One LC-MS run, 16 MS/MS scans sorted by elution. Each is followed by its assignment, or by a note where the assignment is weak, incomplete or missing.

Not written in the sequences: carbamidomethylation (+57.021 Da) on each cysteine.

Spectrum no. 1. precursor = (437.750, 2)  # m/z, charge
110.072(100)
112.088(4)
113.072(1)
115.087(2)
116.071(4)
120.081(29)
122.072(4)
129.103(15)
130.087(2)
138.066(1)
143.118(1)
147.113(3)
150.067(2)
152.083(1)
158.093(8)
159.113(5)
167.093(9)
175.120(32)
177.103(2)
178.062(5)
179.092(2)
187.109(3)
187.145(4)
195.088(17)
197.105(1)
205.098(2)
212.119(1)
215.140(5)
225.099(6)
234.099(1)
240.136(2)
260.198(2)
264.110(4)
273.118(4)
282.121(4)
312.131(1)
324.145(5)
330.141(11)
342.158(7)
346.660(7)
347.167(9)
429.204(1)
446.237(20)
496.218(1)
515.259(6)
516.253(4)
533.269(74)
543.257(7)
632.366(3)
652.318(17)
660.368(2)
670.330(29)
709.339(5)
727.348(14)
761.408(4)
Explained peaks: 129.103 [y1-H2O], 130.087 [y1-NH3], 147.113 [y1], 215.140 [a2], 260.198 [y2], 632.366 [y5], 761.408 [y6]
Top hit: IEDEKLK - 50% / IEDEKIK - 5%
Mass alone cannot separate the I and L versions.
Measured neutral mass: 873.485 Da
Likely interfering peptide: FGHSVGDR, charge 2, m/z 437.71; its peaks: 175.120 [y1], 205.098 [b2], 342.158 [b3], 347.167 [y3], 446.237 [y4], 533.269 [y5], 670.330 [y6], 727.348 [y7]

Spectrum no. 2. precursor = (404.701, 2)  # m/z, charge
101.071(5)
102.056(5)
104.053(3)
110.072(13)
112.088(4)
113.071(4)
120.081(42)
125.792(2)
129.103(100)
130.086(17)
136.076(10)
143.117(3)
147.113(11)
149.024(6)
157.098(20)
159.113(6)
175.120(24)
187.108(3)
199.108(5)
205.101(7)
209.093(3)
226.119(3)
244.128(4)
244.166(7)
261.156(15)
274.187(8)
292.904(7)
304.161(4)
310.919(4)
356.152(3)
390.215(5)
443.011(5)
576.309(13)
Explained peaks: nothing assigned
Top hit: no confident match
Measured neutral mass: 807.387 Da

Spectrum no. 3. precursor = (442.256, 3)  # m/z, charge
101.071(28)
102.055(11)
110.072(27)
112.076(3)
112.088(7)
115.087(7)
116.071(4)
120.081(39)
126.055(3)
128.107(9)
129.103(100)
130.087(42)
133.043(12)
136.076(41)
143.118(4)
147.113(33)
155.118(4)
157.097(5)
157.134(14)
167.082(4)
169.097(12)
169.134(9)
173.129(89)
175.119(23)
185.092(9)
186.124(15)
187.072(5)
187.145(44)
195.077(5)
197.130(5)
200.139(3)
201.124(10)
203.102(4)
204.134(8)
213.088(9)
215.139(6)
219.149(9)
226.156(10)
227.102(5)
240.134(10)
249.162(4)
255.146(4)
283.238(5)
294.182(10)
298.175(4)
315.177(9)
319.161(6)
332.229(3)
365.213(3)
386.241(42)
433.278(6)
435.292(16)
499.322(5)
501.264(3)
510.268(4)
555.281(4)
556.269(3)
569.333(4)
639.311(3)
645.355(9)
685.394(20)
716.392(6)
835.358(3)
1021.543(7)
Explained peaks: 129.103 [y1-H2O], 130.087 [y1-NH3], 147.113 [y1], 185.092 [b2-H2O], 203.102 [b2], 298.175 [b3-H2O], 332.229 [y3], 433.278 [y4], 645.355 [y6], 716.392 [y7]
Top hit: TTIPPVAPDTGKK - 90%
Cleavages seen: 6 of 12 | Protein: Glutamate synthase (NADPH), homotetrameric (HMPREF9195_00911, A0AA87TGR8) | Measured neutral mass: 1323.746 Da | Order taken from the database: I3-V6, P8-D9, G11-K12

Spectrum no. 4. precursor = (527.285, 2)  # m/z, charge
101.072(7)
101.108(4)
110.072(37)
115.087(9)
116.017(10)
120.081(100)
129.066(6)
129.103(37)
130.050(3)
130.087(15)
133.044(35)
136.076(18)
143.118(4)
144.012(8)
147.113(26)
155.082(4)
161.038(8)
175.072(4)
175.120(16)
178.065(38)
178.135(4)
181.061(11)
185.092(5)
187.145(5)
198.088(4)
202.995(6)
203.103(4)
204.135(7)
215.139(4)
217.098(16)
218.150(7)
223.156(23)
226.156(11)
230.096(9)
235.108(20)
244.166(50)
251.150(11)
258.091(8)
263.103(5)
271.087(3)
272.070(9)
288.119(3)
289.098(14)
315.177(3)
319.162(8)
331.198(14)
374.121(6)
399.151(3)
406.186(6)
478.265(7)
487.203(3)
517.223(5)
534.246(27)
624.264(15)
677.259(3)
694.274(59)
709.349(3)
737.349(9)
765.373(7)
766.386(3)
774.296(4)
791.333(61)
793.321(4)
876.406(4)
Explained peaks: 101.108 [K immonium], 110.072 [H immonium], 129.103 [y1-H2O], 130.087 [y1-NH3], 147.113 [y1], 218.150 [y2], 223.156 [a2], 251.150 [b2], 624.264 [b5], 709.349 [a6], 737.349 [b6]
Top hit: HIEDEIVAK - 65%
Measured neutral mass: 1052.555 Da

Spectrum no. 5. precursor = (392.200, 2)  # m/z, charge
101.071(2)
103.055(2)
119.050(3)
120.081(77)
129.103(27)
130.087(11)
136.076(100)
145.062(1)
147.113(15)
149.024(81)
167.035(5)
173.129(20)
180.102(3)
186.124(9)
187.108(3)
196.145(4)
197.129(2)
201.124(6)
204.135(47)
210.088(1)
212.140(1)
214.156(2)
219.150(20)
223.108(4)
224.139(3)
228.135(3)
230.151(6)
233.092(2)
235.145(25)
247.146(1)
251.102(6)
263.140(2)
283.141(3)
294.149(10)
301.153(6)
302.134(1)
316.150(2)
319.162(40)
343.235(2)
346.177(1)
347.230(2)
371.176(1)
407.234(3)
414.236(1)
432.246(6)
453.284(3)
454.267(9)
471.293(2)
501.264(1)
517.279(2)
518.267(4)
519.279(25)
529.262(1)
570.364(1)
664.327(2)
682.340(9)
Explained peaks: 129.103 [y1-H2O], 130.087 [y1-NH3], 136.076 [Y immonium], 147.113 [y1], 186.124 [y2-H2O], 187.108 [y2-NH3], 204.135 [y2], 223.108 [a2], 233.092 [b2-H2O], 251.102 [b2], 301.153 [y3-H2O], 302.134 [y3-NH3], 319.162 [y3], 414.236 [y4-H2O], 432.246 [y4]
Top hit: SYTIDGK - 85%
Cleavages seen: 5 of 6 | Protein: Urease subunit alpha (ureC, A0A7W8GBC0) | Measured neutral mass: 782.385 Da | Order taken from the database: S1-Y2

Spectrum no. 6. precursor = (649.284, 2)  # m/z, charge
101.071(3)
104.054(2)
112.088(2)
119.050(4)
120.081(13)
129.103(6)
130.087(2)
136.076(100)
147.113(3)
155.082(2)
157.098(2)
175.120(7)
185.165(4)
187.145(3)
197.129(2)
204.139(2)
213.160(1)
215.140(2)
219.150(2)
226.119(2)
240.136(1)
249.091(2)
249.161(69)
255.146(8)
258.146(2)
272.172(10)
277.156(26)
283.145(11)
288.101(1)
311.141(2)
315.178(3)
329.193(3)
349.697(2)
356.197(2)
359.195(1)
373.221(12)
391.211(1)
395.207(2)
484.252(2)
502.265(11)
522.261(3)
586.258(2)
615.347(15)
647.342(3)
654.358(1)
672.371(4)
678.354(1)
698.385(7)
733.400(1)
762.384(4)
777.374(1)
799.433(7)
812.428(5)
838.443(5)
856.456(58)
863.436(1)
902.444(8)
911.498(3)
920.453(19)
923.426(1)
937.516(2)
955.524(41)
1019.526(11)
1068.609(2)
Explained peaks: nothing assigned
Top hit: unknown
Measured neutral mass: 1296.553 Da
Seems to contain ions of: YLVGTM[Oxidation]IETPR, charge 2, m/z 648.34; its peaks: 175.120 [y1], 272.172 [y2], 277.156 [b2], 373.221 [y3], 502.265 [y4], 615.347 [y5], 762.384 [y6], 920.453 [y8]

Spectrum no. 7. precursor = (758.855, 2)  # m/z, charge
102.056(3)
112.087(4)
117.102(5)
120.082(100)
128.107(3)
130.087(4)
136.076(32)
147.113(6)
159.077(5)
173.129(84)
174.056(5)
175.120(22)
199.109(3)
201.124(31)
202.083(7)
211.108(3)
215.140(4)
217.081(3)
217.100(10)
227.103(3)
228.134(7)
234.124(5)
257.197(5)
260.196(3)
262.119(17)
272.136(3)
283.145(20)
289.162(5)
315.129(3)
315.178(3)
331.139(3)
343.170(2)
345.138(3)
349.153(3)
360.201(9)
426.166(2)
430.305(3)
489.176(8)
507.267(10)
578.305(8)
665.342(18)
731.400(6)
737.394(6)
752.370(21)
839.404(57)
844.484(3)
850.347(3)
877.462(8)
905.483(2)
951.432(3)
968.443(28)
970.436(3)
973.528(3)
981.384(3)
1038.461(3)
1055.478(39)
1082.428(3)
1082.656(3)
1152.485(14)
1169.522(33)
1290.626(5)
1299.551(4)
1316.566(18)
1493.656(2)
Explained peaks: nothing assigned
Top hit: no peptide assigned
Measured neutral mass: 1515.695 Da

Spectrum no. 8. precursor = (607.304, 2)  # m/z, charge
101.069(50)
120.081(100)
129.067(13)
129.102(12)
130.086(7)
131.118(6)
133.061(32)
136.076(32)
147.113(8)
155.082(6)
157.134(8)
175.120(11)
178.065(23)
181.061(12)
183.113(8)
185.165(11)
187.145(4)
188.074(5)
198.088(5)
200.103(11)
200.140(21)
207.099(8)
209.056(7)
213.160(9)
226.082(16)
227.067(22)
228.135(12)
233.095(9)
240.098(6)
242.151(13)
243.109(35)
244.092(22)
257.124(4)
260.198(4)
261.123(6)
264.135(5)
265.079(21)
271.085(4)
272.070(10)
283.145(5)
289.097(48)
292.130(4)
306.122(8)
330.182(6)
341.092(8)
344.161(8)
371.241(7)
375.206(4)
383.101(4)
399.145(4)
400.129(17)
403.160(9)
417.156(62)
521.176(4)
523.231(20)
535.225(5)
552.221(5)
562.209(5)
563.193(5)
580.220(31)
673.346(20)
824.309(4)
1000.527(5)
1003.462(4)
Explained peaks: nothing assigned
Top hit: unidentified
Measured neutral mass: 1212.593 Da

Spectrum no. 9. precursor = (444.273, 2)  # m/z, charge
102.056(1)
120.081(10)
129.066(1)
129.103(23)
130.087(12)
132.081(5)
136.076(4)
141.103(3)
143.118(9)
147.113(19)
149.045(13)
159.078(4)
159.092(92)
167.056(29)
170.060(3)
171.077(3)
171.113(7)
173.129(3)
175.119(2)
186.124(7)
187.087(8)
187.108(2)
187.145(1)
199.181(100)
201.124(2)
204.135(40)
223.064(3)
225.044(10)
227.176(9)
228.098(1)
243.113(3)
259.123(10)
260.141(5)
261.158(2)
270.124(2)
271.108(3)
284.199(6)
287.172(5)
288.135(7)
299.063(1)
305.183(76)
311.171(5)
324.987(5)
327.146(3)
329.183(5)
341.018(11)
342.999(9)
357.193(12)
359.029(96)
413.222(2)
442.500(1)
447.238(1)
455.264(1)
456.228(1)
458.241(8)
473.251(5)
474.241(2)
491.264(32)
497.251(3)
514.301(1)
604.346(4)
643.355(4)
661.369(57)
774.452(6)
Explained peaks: 129.103 [y1-H2O], 130.087 [y1-NH3], 143.118 [int(LG-CO)], 147.113 [y1], 159.078 [int(GT)], 171.113 [int(LG)], 186.124 [y2-H2O], 187.108 [y2-NH3], 199.181 [a2], 204.135 [y2], 227.176 [b2], 284.199 [b3], 287.172 [y3-H2O], 305.183 [y3], 458.241 [y5-H2O], 604.346 [y6], 643.355 [y7-H2O], 661.369 [y7], 774.452 [y8]
Top hit: LLGKNGTGK - 60%
Measured neutral mass: 886.531 Da

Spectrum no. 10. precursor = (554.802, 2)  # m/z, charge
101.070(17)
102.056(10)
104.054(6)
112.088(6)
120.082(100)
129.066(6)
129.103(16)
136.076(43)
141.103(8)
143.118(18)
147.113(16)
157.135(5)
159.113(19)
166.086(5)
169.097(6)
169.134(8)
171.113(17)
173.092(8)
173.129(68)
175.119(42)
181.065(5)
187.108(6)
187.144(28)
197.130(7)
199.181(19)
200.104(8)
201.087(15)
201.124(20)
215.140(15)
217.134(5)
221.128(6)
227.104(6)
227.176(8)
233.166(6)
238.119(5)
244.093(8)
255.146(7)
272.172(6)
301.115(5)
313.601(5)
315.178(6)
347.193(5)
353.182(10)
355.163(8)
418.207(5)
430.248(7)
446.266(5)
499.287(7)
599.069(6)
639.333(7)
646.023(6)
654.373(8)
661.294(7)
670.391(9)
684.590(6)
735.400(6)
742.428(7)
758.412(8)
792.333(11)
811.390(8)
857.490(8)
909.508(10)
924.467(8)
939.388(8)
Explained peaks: nothing assigned
Top hit: unknown
Measured neutral mass: 1107.589 Da

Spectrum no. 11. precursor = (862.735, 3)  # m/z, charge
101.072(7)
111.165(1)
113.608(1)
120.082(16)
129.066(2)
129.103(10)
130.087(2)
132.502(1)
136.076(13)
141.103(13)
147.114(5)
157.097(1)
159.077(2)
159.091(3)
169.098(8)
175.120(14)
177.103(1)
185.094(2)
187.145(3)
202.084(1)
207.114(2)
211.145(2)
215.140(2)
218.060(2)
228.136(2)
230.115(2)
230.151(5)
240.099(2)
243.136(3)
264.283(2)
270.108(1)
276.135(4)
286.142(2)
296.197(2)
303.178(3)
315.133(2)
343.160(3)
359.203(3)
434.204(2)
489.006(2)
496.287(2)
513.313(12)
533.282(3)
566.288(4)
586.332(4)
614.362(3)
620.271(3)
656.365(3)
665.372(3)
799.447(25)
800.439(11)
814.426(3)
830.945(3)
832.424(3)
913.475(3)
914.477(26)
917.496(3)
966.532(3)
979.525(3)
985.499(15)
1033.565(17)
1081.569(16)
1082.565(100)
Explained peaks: nothing assigned
Top hit: unassigned
Measured neutral mass: 2585.183 Da

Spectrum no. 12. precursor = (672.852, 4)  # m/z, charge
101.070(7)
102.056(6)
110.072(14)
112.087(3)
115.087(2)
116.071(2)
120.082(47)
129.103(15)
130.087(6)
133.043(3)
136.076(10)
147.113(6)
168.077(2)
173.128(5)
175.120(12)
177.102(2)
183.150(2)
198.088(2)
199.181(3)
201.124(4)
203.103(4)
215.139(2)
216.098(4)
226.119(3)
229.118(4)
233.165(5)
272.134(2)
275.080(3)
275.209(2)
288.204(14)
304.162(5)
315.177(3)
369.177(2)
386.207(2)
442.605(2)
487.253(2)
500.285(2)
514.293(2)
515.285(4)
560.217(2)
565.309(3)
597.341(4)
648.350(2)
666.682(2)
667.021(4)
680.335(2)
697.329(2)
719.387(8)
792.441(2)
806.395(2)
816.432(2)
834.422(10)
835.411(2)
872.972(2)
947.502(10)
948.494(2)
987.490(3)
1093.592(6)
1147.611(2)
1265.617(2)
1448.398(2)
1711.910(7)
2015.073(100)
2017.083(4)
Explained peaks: 101.070 [a1], 110.072 [H immonium], 120.082 [F immonium], 129.103 [y1-H2O], 130.087 [y1-NH3], 133.043 [C(cam) immonium], 147.113 [y1], 168.077 [b2-H2O], 275.209 [y2], 565.309 [y10-H2O(2+)], 648.350 [y5], 719.387 [y6], 806.395 [b15-NH3(2+)], 834.422 [y7], 835.411 [b8], 947.502 [y8], 1147.611 [y10]
Top hit: QGFNTSVTHIQNTLSILDACNVKK - 90%
Cleavages seen: 8 of 23 | Protein: Uncharacterized protein (HMPREF9195_01617, A0AA87NTY4) | Measured neutral mass: 2687.379 Da | Order taken from the database: Q1-T8, H9-L14, S15-I16, C20-V22

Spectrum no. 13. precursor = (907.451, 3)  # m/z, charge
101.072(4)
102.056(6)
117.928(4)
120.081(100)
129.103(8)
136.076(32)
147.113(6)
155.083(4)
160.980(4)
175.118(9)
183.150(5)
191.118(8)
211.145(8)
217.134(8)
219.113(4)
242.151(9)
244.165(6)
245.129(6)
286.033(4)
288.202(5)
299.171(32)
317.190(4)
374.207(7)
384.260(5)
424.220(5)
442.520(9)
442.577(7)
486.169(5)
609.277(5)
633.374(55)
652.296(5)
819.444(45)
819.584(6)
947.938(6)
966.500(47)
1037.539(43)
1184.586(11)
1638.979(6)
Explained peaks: 101.072 [Q immonium], 102.056 [E immonium], 120.081 [F immonium], 136.076 [Y immonium], 175.118 [y1], 183.150 [int(LP-CO)], 191.118 [int(AF-CO)], 211.145 [int(LP)], 217.134 [int(PF-CO)], 219.113 [int(AF)], 242.151 [b2], 245.129 [int(PF)], 299.171 [b3], 317.190 [y5(2+)], 374.207 [int(PLY)], 633.374 [y5], 652.296 [int(PLYYD)], 819.444 [y7], 966.500 [y8], 1037.539 [y9]
Top hit: IQGLPLYYDETDGAFAFGEPFLTR - 90%
Cleavages seen: 7 of 23 | Protein: YARHG domain-containing protein (HMPREF9195_01975, A0AA87NNI8) | Measured neutral mass: 2719.331 Da | Order taken from the database: I1-Q2, L4-F15, G18-E19, P20-T23

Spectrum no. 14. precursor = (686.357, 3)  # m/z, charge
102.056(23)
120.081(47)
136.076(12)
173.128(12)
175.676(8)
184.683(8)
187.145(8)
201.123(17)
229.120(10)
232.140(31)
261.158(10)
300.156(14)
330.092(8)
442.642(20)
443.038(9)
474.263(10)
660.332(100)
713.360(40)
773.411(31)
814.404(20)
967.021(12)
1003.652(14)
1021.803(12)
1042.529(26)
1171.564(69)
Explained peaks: 102.056 [E immonium], 229.120 [y4-NH3(2+)], 232.140 [y2], 300.156 [int(LGE)], 474.263 [y4], 660.332 [y6], 713.360 [b6], 773.411 [y7], 814.404 [b7], 1042.529 [b9], 1171.564 [b10]
Top hit: AREQLDTIDELLGELEGR - 90%
Cleavages seen: 8 of 17 | Protein: Uncharacterized protein (HMPREF9195_00429, A0AA87NTM1) | Measured neutral mass: 2056.049 Da | Order taken from the database: A1-D6, I8-D9, G13-E14, L15-E16, G17-R18

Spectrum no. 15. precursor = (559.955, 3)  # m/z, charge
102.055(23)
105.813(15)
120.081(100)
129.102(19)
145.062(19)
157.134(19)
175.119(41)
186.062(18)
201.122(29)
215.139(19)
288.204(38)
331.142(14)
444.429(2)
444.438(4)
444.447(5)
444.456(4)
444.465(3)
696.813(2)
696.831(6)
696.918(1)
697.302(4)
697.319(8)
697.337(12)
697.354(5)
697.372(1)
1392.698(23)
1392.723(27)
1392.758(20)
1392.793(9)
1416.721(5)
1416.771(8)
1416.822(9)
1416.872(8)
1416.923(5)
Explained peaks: nothing assigned
Top hit: not identified
Measured neutral mass: 1676.843 Da

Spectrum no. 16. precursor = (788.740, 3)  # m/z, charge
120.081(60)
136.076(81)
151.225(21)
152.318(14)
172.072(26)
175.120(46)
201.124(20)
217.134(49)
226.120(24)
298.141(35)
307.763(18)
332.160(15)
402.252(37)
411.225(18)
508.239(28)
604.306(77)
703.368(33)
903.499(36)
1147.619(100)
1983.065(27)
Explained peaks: 120.081 [F immonium], 136.076 [Y immonium], 172.072 [b2], 175.120 [y1], 201.124 [int(SL)], 298.141 [int(PAE)], 332.160 [int(YPA)], 402.252 [y3], 411.225 [int(PAEL)], 604.306 [y5], 703.368 [y6], 903.499 [y8], 1147.619 [y10]
Top hit: GNYPAELDIPFPFSLVSDNLR - 90%
Cleavages seen: 7 of 20 | Protein: DUF4954 domain-containing protein (HMPREF9195_01962, A0AA87NRZ0) | Measured neutral mass: 2363.198 Da | Order taken from the database: G1-N2, Y3-F11, P12-F13, S14-L15, S17-D18, N19-L20

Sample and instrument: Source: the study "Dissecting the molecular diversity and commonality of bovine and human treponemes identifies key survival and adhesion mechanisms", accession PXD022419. Comparative genomics of bovine digital dermatitis treponemes, human treponemes and a bovine gastrointestinal treponeme, supported by shotgun proteomics of the sequenced strains grown in routine culture. Proteomes were used to confirm expression of genes unique to bovine strains, such as the phosphate utilisation cluster and the mannuronic acid sugar pathway. Sample conditions: organism: Treponema sp. T19; material: cell pellet. The protease here was trypsin. The spectra were recorded on Q Exactive.